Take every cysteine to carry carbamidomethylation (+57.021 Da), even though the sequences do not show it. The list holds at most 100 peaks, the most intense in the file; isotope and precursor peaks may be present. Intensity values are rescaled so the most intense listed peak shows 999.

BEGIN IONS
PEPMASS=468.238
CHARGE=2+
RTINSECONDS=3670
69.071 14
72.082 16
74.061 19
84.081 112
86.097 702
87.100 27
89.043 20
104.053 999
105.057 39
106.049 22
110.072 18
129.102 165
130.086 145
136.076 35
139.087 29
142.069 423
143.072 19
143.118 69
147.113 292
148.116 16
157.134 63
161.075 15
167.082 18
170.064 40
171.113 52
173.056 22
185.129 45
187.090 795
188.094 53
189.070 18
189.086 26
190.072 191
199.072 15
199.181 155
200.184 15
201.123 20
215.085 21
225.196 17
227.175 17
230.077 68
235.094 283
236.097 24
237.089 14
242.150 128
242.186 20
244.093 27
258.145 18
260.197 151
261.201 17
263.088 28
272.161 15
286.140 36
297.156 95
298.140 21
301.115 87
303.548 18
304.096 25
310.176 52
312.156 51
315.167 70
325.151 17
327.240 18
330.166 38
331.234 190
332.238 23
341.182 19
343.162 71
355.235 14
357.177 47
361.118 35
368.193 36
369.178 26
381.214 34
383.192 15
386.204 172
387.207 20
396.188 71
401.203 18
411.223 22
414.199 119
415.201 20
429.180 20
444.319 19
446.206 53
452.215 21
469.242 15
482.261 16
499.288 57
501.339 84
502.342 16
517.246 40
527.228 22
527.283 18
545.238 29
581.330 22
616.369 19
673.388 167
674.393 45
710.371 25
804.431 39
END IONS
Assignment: MMGDGIAIK [very strong, 99%]
Molecular formula: C39H70N10O12S2
Theoretical neutral mass: 934.4616 Da
Explained intensity: 56%
Observed mass: 934.461 Da
Residues the ladder does not order: none
Marked peaks:
immonium K-NH3: 84.081
immonium L/I: 86.097
immonium L/I M+1: 87.100
immonium M: 104.053
immonium M M+1: 105.057
y1-H2O: 129.102
y1-NH3: 130.086
int(GI-CO): 143.118
y1: 147.113
y1 M+1: 148.116
int(IA-CO): 157.134
int(MG-CO): 161.075
int(GI): 171.113
int(GD): 173.056
int(IA): 185.129
int(MG): 189.070
int(GDG): 230.077
a2: 235.094
a2 M+1: 236.097
int(GIA): 242.150
y2-H2O: 242.186
y2: 260.197
y2 M+1: 261.201
b2: 263.088
int(DGI): 286.140
int(MGD): 304.096
y3: 331.234
y3 M+1: 332.238
int(GDGI): 343.162
int(GIAI): 355.235
int(DGIA): 357.177
int(MGDG): 361.118
y4: 444.319
y5: 501.339
y5 M+1: 502.342
y6: 616.369
y7: 673.388
y7 M+1: 674.393
y8: 804.431

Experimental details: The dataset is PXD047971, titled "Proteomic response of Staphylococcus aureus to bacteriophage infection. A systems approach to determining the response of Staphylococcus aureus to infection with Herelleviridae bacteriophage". Organism(s): Staphylococcus aureus. Recorded for this sample: strain: SA191REV (sequence type 239); material: cells; medium: LB. Protein digestion was performed with trypsin. The experiment used Q Exactive HF as its mass spectrometer.